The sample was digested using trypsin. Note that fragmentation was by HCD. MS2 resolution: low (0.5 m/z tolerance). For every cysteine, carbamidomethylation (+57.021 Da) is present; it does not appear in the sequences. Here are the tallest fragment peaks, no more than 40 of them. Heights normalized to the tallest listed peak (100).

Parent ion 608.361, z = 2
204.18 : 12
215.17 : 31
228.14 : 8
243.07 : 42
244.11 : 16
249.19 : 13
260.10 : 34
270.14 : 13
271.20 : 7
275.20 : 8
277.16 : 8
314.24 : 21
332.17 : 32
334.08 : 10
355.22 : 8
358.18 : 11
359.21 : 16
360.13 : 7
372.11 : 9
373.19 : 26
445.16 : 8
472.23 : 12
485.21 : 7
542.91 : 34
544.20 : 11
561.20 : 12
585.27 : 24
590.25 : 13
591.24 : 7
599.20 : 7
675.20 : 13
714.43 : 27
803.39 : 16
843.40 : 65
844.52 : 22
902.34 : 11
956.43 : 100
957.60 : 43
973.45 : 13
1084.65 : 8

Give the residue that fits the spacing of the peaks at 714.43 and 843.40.
The interval measures 128.97 and matches glutamate (E), residue mass 129.04.

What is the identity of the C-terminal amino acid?
Arginine (R)

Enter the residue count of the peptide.
Residue count: 10.

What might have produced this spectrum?
MKIEELIAIR (confidence 99%)

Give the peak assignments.
243.07	b2-NH3
260.10	b2
270.14	y2-H2O
355.22	b3-H2O
358.18	y6²⁺
359.21	y3
373.19	b3
472.23	y4
485.21	b4-NH3
542.91	y9²⁺
585.27	y5
599.20	p-H2O²⁺
714.43	y6
843.40	y7
844.52	y7 iso1
956.43	y8
957.60	y8 iso1
1084.65	y9

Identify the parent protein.
N-acetyldiaminopimelate deacetylase (ykuR, O34916), residues 1 to 10.

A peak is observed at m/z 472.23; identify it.
The m/z 472.23 peak is y4, meaning the last 4 residues (IAIR), charge 1+.

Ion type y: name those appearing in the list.
y3, y4, y5, y6, y7, y8 and y9.

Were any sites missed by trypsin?
1 found, after K2.